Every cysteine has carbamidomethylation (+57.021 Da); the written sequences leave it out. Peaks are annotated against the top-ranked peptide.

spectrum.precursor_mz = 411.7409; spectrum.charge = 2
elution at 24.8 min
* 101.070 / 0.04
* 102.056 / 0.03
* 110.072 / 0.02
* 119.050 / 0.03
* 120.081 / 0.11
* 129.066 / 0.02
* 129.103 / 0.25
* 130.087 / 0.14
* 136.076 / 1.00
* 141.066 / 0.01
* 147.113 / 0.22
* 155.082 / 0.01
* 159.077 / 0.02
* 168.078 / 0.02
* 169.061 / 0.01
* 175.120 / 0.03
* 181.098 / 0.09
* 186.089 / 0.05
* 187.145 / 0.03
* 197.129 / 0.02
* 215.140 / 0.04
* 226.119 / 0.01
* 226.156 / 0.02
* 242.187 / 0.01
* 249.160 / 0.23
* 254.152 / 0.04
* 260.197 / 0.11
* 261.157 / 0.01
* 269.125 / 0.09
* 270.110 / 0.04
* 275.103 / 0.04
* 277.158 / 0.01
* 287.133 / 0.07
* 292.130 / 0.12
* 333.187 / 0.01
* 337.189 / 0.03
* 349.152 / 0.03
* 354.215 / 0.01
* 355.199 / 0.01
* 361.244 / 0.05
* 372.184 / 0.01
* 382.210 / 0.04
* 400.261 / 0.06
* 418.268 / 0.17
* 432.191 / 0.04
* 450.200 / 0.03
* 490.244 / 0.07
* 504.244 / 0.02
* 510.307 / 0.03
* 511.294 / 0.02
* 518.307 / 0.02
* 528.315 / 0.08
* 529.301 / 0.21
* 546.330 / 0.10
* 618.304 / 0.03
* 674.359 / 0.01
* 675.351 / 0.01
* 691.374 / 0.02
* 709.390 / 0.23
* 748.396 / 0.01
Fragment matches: 136.076: imm(Y), 129.103: y1-H2O, 249.160: a2, 709.390: y6, 147.113: y1, 529.301: y5-NH3, 418.268: y4, 130.087: y1-NH3, 292.130: int. YQ, 260.197: y2, 546.330: y5, 269.125: int. QGT-H2O, 528.315: y5-H2O, 287.133: int. QGT, 400.261: y4-H2O, 361.244: y3, 186.089: int. QG, 101.070: imm(Q), 215.140: int. TL, 187.145: int. TL-CO, 349.152: int. YQG, 450.200: int. YQGT, 197.129: int. TL-H2O, 159.077: int. GT, 691.374: y6-H2O, 355.199: y6^2+, 277.158: b2, 242.187: y2-H2O, 141.066: int. GT-H2O
Candidate: IYQGTLK
ID confidence: high, 99%
Mods: none | Formula: C38H63N9O11 | Monoisotopic mass: 821.4647 Da | Error: +3.1 ppm | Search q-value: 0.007 | Source protein: Elongation factor G (fusA, A0AA87NRK8) | Location: 328-334 | Neutral mass: 821.467 Da

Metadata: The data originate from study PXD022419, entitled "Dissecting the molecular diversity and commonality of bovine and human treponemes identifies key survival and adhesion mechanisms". Recorded for this sample: organism: Treponema sp. T19; material: cell pellet. The protease used was trypsin. Run on Q Exactive.